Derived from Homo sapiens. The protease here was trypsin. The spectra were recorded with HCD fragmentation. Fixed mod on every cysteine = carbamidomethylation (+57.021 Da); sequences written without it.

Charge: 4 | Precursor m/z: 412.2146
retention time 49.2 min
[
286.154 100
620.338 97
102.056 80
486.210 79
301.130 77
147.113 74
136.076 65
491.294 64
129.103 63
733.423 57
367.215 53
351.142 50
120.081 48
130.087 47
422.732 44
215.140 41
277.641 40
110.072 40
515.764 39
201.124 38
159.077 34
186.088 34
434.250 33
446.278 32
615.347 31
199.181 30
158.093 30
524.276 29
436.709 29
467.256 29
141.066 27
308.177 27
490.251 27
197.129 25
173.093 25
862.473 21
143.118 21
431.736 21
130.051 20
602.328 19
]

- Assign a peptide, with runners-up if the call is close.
  YHQGINAEIETRSK
ID confidence: almost certain
Other possibilities: nothing close

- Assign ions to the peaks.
  102.06  imm(E)
110.07  imm(H)
129.10  y1-H2O
130.09  y1-NH3
136.08  imm(Y)
147.11  y1
158.09  int(QG-CO)
186.09  int(QG)
301.13  b2
367.22  y6²⁺
422.73  y7-H2O²⁺
431.74  y7²⁺
467.26  y8²⁺
486.21  b4
491.29  y4
515.76  y9-NH3²⁺
524.28  y9²⁺
602.33  y5-H2O
620.34  y5
733.42  y6
862.47  y7

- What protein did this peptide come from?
  Spectrin beta chain, erythrocytic (SPTB, P11277), residues 1944 to 1957.